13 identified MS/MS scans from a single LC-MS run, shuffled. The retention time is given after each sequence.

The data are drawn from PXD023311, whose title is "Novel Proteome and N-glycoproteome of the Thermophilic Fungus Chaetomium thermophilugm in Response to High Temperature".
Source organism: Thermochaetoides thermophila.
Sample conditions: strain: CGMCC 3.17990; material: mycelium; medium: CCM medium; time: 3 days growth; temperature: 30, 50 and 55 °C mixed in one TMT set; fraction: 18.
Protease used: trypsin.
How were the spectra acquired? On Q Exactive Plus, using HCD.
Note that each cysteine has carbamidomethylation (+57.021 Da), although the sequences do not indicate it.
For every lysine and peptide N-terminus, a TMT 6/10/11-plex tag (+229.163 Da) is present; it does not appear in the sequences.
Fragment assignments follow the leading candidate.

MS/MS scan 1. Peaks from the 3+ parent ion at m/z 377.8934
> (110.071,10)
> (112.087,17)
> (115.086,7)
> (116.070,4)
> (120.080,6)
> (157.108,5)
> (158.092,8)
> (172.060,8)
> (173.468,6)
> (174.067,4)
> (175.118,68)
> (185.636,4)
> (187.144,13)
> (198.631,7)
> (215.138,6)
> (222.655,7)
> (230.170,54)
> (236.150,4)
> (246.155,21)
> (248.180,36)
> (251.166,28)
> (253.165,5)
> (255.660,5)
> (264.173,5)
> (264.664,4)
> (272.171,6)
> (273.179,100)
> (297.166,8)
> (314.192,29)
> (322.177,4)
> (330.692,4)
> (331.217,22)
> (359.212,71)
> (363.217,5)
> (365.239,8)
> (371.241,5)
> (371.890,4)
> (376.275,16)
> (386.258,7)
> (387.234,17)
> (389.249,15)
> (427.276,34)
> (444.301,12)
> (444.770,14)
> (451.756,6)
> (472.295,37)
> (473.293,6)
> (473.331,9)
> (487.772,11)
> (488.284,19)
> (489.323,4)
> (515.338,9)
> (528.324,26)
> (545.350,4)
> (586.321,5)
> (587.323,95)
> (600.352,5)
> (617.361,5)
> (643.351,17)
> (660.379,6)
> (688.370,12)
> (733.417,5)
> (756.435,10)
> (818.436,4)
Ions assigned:
y1 +R	175.118
y2 +R	331.217
y3 +L	444.301
y3 2+	222.655
y4 +T	545.350
y4 2+	273.179
y5 +D	660.379
y5 2+	330.692
y6 2+ +L	387.234
b1 +E	359.212
b2 +L	472.295
b3 +D	587.323
b4 +T	688.370
y1-H2O	157.108
y1-NH3	158.092
y2-NH3	314.192
y3-NH3	427.276
y4-NH3	528.324
y4-H2O 2+	264.173
y4-NH3 2+	264.664
y5-NH3	643.351
y5-NH3 2+	322.177
y6-NH3	756.435
p-H2O 3+	371.890
int(TL-CO)	187.144
int(TL)	215.138
int(TLR)	371.241
Imm-R-NH3	112.087
tag ion	230.170
Call: ELDTLRR
Confidence: confident, 99%
Elution time: 11.6 minutes

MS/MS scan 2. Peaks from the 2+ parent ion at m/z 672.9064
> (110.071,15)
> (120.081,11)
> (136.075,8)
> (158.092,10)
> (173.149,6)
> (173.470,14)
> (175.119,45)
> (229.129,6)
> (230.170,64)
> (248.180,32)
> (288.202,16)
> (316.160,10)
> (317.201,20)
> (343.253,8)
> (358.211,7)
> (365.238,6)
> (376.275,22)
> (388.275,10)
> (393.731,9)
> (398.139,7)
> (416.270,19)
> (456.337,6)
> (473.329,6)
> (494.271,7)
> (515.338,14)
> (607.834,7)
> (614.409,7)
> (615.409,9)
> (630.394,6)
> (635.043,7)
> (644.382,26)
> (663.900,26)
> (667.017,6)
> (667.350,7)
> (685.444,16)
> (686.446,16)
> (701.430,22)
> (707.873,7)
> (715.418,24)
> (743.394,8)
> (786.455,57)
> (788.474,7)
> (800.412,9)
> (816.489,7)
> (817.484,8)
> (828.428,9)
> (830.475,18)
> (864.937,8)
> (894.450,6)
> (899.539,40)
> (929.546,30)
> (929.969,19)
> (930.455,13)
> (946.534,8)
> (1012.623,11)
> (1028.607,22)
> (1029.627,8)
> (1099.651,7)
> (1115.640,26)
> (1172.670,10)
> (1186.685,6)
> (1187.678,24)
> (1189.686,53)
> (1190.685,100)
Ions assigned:
y1 +R	175.119
y6	630.394
y7 +A	701.430
y8 +E	830.475
y9 +V	929.546
y10 +V	1028.607
b1 +S	317.201
b2 +V	416.270
b3 +V	515.338
b4 +E	644.382
b5 +A	715.418
b6 +A	786.455
b7 +L	899.539
b8 +L	1012.623
b9 +S	1099.651
y1-NH3	158.092
y2-NH3	229.129
y3-NH3	316.160
a2	388.275
p-H2O 2+	663.900
tag ion	230.170
Call: SVVEAALLSAR
Confidence: confident, 99%
Elution time: 26.8 minutes

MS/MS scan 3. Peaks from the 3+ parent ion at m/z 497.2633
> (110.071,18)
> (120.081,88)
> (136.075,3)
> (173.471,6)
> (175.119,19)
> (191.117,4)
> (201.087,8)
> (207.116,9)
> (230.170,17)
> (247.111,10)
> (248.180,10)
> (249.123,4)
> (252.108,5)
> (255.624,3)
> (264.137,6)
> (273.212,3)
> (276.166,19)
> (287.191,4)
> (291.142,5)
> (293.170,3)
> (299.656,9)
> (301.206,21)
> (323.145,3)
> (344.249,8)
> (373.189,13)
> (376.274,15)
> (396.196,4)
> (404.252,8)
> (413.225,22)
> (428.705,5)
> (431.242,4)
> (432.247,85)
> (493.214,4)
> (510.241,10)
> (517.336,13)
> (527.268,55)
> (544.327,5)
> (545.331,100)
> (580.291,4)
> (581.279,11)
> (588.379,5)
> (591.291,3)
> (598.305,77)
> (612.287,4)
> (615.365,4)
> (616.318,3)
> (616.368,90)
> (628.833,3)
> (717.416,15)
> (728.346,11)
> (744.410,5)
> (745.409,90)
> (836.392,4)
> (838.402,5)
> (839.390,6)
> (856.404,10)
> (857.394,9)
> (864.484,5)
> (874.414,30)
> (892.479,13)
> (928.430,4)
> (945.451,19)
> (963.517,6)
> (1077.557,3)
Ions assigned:
y1 +R	175.119
y2 +T	276.166
y3 +H	413.225
y3 2+	207.116
y4 +N	527.268
y4 2+	264.137
y5 +A	598.305
y5 2+	299.656
y6 2+ +F	373.189
y7 +E	874.414
y8 +A	945.451
b1 +A	301.206
b2 +M	432.247
b3 +I	545.331
b4 +A	616.368
b5 +E	745.409
b6 +F	892.479
b7 +A	963.517
b8 +N	1077.557
y3-NH3	396.196
y4-NH3	510.241
y4-NH3 2+	255.624
y5-H2O	580.291
y5-NH3	581.279
y5-NH3 2+	291.142
y6-NH3	728.346
y7-H2O	856.404
y7-NH3	857.394
y7-H2O 2+	428.705
y8-NH3	928.430
a1	273.212
a2	404.252
a3	517.336
a5	717.416
a6	864.484
int(AE)	201.087
int(NH)	252.108
int(ANH)	323.145
Imm-H	110.071
Imm-F	120.081
tag ion	230.170
Call: AMIAEFANHTR
Confidence: confident, 99%
Elution time: 20.0 minutes

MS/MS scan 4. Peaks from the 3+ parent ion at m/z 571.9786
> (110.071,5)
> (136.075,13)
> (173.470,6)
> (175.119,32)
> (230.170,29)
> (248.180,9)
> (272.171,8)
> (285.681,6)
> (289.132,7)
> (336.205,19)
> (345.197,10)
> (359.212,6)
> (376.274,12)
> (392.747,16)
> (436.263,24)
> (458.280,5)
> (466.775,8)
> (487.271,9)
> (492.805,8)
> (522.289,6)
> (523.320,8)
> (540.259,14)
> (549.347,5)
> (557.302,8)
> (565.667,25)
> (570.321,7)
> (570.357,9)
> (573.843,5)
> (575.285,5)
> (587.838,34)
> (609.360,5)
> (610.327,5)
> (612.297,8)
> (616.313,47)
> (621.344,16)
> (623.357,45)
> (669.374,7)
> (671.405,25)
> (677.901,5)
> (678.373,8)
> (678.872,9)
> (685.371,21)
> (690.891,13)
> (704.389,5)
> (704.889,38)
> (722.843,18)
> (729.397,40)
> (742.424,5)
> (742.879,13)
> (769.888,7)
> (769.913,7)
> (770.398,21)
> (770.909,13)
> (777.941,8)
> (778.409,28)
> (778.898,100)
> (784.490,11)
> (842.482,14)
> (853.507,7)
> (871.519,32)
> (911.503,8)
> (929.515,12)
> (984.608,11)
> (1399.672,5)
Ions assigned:
y1 +R	175.119
y4 +AYM	540.259
y7 2+ +KLE	570.321
y9 2+ +TE	685.371
b1 +D	345.197
b3 +TE	575.285
b4 2+ +K	466.775
b5 2+ +L	523.320
b6 2+ +E	587.838
b7 2+ +A	623.357
b8 2+ +Y	704.889
y2-NH3	289.132
Imm-Y	136.075
tag ion	230.170
Call: DTEKLEAYMR
Confidence: confident, 99%
Elution time: 20.5 minutes

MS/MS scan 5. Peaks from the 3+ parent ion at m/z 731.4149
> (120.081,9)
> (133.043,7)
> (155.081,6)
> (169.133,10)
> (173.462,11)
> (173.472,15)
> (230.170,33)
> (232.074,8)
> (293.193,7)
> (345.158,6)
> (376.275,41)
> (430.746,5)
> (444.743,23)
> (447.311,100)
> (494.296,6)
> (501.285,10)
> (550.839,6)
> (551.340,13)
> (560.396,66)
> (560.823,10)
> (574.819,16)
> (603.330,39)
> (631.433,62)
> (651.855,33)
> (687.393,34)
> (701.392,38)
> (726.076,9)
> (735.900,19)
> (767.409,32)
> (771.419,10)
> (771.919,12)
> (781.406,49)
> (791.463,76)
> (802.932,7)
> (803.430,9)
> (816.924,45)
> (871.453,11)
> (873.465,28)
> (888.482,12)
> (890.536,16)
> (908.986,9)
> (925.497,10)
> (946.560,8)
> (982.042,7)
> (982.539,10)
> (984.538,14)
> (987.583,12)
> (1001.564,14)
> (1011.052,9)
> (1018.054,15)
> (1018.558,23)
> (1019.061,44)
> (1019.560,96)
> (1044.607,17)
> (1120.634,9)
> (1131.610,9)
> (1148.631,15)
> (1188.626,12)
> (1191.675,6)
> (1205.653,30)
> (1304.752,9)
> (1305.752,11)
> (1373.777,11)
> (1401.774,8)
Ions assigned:
y1 +K	376.275
y2 +A	447.311
y3 +I	560.396
y4 +A	631.433
y5 +C	791.463
y6 +V	890.536
y7 +P	987.583
y7 2+	494.296
y8 +G	1044.607
y9 +F	1191.675
y10 +I	1304.752
y14 2+	925.497
b5	888.482
b5 2+	444.743
b6 +I	1001.564
b6 2+	501.285
b7 +F	1148.631
b7 2+	574.819
b8 +G	1205.653
b8 2+	603.330
b9 2+ +P	651.855
b10 +V	1401.774
b10 2+	701.392
b11 2+ +C	781.406
b12 2+ +A	816.924
b13 2+ +I	873.465
b14 2+ +A	908.986
b5-NH3	871.453
b6-NH3	984.538
b7-NH3	1131.610
b8-NH3	1188.626
a7	1120.634
a10	1373.777
int(GP)	155.081
int(CA)	232.074
int(CAI)	345.158
Imm-F	120.081
Imm-C(cam)	133.043
tag ion	230.170
y10 isotope	1305.752
Call: IMREEIFGPVCAIAK
Confidence: confident, 99%
Elution time: 27.7 minutes

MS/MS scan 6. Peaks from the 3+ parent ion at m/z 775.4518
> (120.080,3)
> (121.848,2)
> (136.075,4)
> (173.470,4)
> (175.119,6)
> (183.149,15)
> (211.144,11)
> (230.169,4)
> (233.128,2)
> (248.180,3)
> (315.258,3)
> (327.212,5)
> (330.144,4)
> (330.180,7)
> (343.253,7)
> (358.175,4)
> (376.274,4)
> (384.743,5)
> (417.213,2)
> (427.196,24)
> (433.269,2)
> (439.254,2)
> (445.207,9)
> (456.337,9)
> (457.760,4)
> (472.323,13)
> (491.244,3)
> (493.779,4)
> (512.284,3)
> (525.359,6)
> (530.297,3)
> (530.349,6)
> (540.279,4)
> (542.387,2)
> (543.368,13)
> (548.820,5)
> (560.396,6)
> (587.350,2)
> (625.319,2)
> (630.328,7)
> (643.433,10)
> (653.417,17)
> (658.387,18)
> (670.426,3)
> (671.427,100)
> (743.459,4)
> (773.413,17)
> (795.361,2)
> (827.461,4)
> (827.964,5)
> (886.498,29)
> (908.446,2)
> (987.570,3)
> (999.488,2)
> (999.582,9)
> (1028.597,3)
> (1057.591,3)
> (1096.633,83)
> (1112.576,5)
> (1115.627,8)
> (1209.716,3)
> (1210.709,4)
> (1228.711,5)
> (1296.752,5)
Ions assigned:
y1 +R	175.119
y4 +LLA	472.323
y5 +D	587.350
y6 +A	658.387
y7 +D	773.413
y8 +I	886.498
y9 +I	999.582
y10 +P	1096.633
y10 2+	548.820
y11 +L	1209.716
y12 +S	1296.752
y15 2+ +PPY	827.461
b1 +I	343.253
b2 +L	456.337
b3 +S	543.368
b4 +Q	671.427
b7 +PPY	1028.597
b8 +S	1115.627
b9 +L	1228.711
b3-H2O	525.359
b4-H2O	653.417
b9-H2O	1210.709
a1	315.258
a4	643.433
int(LP-CO)	183.149
int(LP)	211.144
int(PPY)	358.175
int(PIID)	439.254
int(PPYS)	445.207
int(PIIDAD)	625.319
Imm-Y	136.075
tag ion	230.169
y15 2+ isotope	827.964
Call: ILSQPPYSLPIIDADLLAR
Confidence: confident, 99%
Elution time: 35.1 minutes

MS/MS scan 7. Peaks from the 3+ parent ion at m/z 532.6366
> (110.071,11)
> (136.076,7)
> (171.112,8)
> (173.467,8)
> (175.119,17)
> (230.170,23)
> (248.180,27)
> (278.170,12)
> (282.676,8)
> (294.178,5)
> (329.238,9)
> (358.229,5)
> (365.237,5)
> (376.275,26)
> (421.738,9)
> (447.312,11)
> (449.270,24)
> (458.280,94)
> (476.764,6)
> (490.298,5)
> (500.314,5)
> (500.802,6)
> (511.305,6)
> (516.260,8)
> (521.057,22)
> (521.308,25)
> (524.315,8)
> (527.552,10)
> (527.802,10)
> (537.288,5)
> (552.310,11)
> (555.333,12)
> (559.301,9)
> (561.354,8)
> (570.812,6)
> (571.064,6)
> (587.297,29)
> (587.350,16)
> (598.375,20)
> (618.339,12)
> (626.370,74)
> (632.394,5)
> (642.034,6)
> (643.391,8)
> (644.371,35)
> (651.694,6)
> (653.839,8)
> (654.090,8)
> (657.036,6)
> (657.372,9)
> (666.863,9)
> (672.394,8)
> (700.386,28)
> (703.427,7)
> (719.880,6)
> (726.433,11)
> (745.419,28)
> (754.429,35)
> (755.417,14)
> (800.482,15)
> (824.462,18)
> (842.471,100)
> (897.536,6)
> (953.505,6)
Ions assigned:
y1 +R	175.119
y4 +TIT	490.298
y5 +P	587.350
y5 2+	294.178
y6 +G	644.371
y7 +T	745.419
y8 +P	842.471
y8 2+	421.738
b1 +V	329.238
b2 +E	458.280
b3 +P	555.333
b4 +A	626.370
b5 +Q	754.429
y8-H2O	824.462
y9-NH3	953.505
y9-H2O 2+	476.764
a4	598.375
a5	726.433
tag ion	230.170
Call: VEPAQPTGPTITR
Confidence: confident, 99%
Elution time: 13.9 minutes

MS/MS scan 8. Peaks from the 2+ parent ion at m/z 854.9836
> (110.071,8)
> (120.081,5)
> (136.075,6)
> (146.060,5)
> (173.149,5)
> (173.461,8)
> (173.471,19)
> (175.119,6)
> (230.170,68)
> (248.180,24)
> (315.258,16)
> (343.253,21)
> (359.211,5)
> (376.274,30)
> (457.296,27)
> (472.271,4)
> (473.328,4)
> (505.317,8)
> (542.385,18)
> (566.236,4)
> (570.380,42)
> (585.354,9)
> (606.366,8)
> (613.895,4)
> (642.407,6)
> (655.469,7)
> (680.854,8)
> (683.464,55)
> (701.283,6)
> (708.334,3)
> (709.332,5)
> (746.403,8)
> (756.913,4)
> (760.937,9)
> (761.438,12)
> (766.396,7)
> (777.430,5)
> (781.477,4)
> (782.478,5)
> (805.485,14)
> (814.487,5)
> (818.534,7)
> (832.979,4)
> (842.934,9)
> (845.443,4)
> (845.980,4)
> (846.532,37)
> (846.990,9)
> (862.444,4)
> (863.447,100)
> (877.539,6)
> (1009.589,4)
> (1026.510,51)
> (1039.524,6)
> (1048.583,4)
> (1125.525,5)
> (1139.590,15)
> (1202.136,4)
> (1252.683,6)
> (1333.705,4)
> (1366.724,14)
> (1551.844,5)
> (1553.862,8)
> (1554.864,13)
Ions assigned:
y1 +K	376.274
y2 +E	505.317
y3 +T	606.366
y4 +C	766.396
y5 +P	863.447
y6 +Y	1026.510
y7 +I	1139.590
y8 +L	1252.683
y9 +N	1366.724
b1 +I	343.253
b2 +N	457.296
b3 +L	570.380
b4 +I	683.464
b5 +Y	846.532
b9	1333.705
y5-H2O	845.443
a1	315.258
a3	542.385
a4	655.469
a5	818.534
p-H2O 2+	845.980
Imm-Y	136.075
tag ion	230.170
Call: INLIYPCTEK
Confidence: confident, 99%
Elution time: 26.5 minutes

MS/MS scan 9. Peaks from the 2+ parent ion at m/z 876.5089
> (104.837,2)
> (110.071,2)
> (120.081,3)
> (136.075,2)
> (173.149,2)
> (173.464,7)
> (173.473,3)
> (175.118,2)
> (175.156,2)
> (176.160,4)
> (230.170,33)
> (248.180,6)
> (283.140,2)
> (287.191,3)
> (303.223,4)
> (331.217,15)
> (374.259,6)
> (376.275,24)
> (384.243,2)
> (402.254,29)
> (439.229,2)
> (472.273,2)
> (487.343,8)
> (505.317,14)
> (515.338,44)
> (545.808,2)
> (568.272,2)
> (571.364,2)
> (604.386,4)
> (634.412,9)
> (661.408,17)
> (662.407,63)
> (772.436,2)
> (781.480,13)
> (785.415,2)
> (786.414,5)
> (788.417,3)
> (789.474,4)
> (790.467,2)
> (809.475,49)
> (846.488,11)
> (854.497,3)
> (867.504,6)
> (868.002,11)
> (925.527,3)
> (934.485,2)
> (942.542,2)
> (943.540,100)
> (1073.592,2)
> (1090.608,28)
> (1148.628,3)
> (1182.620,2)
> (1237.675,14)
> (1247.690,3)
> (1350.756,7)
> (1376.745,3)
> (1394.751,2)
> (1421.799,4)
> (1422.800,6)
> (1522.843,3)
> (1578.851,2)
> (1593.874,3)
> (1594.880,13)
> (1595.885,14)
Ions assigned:
y1 +K	376.275
y2 +E	505.317
y3 +V	604.386
y4 +G	661.408
y6 +GQ	846.488
y7 +P	943.540
y7 2+	472.273
y8 +F	1090.608
y8 2+	545.808
y9 +F	1237.675
y10 +L	1350.756
y11 +A	1421.799
b1 +T	331.217
b2 +A	402.254
b3 +L	515.338
b4 +F	662.407
b5 +F	809.475
b9	1148.628
b10 +V	1247.690
b11 +E	1376.745
y5-NH3	772.436
y7-H2O	925.527
b2-H2O	384.243
b8-H2O	1073.592
a1	303.223
a2	374.259
a3	487.343
a4	634.412
a5	781.480
p-H2O 2+	867.504
p-NH3 2+	868.002
int(PGQ)	283.140
int(PGQGV)	439.229
int(PGQGVE)	568.272
Imm-F	120.081
tag ion	230.170
y11 isotope	1422.800
Call: TALFFPGQGVEK
Confidence: confident, 99%
Elution time: 27.8 minutes

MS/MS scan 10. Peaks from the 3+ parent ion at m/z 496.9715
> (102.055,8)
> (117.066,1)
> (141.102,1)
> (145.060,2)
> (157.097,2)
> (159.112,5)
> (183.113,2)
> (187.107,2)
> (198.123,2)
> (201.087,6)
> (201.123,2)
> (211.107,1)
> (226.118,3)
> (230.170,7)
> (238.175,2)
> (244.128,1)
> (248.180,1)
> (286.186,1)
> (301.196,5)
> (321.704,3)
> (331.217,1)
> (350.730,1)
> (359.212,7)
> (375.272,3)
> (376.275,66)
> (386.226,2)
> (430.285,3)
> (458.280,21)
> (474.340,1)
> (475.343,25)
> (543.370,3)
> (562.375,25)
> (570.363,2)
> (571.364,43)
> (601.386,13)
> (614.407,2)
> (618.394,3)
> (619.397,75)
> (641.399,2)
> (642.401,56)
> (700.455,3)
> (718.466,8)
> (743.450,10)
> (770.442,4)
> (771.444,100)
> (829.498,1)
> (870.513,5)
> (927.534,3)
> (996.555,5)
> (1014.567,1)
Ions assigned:
y1 +K	376.275
y2 +V	475.343
y2 2+	238.175
y3 +S	562.375
y4 +G	619.397
y5 +V	718.466
b1 +E	359.212
b2 +V	458.280
b3 +L	571.364
b4 +A	642.401
b5 +E	771.444
b6 +V	870.513
b7 +G	927.534
b8 +S	1014.567
y4-H2O	601.386
y4-H2O 2+	301.196
y5-H2O	700.455
y5-H2O 2+	350.730
y6-H2O	829.498
b8-H2O	996.555
a1	331.217
a2	430.285
a3	543.370
a4	614.407
a5	743.450
int(GS-CO)	117.066
int(GS)	145.060
int(VG)	157.097
int(SV-CO)	159.112
int(SV)	187.107
int(AE)	201.087
int(VGS-H2O)	226.118
int(VGS)	244.128
Imm-E	102.055
tag ion	230.170
Call: EVLAEVGSVK
Confidence: confident, 99%
Elution time: 23.0 minutes

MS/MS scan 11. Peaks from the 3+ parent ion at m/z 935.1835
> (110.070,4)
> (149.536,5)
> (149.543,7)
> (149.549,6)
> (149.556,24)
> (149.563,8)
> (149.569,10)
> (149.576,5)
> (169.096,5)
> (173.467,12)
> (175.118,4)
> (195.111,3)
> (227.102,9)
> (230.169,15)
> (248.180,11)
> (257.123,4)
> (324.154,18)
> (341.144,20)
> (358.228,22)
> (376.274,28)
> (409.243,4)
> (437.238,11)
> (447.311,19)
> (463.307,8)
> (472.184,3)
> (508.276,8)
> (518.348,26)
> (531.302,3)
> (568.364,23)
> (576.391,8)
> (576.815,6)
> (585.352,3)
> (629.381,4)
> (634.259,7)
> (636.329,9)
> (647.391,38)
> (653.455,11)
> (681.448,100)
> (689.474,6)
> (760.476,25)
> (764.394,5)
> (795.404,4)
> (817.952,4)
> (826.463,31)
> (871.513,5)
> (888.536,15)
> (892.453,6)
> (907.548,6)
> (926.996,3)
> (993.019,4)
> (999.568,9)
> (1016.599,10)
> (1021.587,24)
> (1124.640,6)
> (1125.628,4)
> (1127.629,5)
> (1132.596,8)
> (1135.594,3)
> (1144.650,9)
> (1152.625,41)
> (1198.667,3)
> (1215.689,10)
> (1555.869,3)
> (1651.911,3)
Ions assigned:
y1 +K	376.274
y2 +A	447.311
y3 +A	518.348
y4 +E	647.391
y5 +I	760.476
y6 +Q	888.536
y7 +Q	1016.599
y8 +Q	1144.650
y9 +A	1215.689
y13	1651.911
y13 2+	826.463
b1 +Q	358.228
b3 +PL	568.364
b4 +I	681.448
b6 +PE	907.548
b7 +N	1021.587
b8 +M	1152.625
y4-H2O	629.381
y6-NH3	871.513
y7-NH3	999.568
y8-NH3	1127.629
y9-NH3	1198.667
y13-NH3 2+	817.952
b8-NH3	1135.594
a4	653.455
int(PP)	195.111
int(PE)	227.102
int(QQ)	257.123
int(PPE)	324.154
int(PEN)	341.144
int(PPEL)	437.238
int(PENM)	472.184
int(PPELA)	508.276
int(PPELAQ)	636.329
tag ion	230.169
Call: QPLIPENMPPELAQQQIEAAK
Confidence: confident, 99%
Elution time: 28.1 minutes

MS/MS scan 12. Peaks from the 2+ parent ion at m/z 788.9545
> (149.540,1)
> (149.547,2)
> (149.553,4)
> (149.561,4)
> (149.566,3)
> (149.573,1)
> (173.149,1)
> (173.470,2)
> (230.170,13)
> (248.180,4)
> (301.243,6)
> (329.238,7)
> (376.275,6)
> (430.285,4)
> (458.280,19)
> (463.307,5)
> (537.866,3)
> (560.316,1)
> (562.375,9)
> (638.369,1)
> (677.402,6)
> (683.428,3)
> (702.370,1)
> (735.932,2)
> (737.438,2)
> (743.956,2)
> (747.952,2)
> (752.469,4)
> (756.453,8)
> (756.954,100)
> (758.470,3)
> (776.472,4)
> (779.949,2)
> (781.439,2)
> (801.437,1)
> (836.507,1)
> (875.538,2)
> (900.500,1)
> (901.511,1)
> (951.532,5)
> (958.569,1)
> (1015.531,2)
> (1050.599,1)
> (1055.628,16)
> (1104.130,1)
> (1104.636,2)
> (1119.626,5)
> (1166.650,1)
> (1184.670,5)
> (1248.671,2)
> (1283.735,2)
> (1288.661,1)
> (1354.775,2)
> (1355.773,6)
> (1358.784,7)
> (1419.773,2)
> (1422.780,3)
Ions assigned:
y1 +K	376.275
y2 +S	463.307
y3 +V	562.375
y4 +D	677.402
y5 +V	776.472
y6 +V	875.538
y8 +PM[+15.9949]	1119.626
y8 2+	560.316
y9 +E	1248.671
b1 +V	329.238
b2 +E	458.280
b4 +PM[+15.9949]	702.370
b5 +V	801.437
b6 +V	900.500
b7 +D	1015.531
y7-CH4SO	958.569
y8-CH4SO	1055.628
y9-CH4SO	1184.670
b4-CH4SO	638.369
b5-CH4SO	737.438
b6-CH4SO	836.507
b7-CH4SO	951.532
b8-CH4SO	1050.599
a1	301.243
a2	430.285
p-CH4SO 2+	756.954
p-H2O 2+	779.949
tag ion	230.170
b6 isotope	901.511
Call: VEPM[+15.9949]VVDVSK
Confidence: confident, 99%
Elution time: 19.0 minutes

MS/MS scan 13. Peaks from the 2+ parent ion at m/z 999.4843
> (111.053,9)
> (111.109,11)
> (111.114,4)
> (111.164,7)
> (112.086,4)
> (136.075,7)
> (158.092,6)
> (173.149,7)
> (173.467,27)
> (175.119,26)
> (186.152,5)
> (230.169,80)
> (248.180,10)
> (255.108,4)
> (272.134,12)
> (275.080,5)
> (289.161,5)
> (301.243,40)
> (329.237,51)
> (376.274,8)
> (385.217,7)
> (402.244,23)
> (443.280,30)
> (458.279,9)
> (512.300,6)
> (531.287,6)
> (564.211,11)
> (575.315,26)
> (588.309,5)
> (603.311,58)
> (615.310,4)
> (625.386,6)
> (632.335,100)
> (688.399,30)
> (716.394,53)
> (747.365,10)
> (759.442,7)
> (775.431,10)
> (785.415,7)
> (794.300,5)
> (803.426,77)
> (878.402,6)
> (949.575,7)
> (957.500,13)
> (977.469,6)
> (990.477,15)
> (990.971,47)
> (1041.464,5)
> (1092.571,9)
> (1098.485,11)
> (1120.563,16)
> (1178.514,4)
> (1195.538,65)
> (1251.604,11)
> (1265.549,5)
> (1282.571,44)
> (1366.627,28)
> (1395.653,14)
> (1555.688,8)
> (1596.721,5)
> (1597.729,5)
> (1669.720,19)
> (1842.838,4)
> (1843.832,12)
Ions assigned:
y1 +R	175.119
y2 +N	289.161
y3 +L	402.244
y4 +E	531.287
y5 +T	632.335
y6 +D	747.365
y7 +M	878.402
y8 +Y	1041.464
y9 +G	1098.485
y10 +P	1195.538
y11 +S	1282.571
y12 +I	1395.653
y13 +C	1555.688
y14 +N	1669.720
b1 +V	329.237
b2 +N	443.280
b3 +C	603.311
b4 +I	716.394
b5 +S	803.426
b7 +PG	957.500
b8 +Y	1120.563
b9 +M	1251.604
b10 +D	1366.627
b12 +TE	1596.721
y1-NH3	158.092
y2-NH3	272.134
y3-NH3	385.217
y5-NH3	615.310
y10-NH3	1178.514
y11-NH3	1265.549
b5-H2O	785.415
a1	301.243
a3	575.315
a4	688.399
a5	775.431
a8	1092.571
p-H2O 2+	990.477
p-NH3 2+	990.971
int(NC)	275.080
int(PGYMD)	564.211
Imm-R-NH3	112.086
Imm-Y	136.075
tag ion	230.169
b12 isotope	1597.729
Call: VNCISPGYMDTELNR
Confidence: confident, 99%
Elution time: 22.8 minutes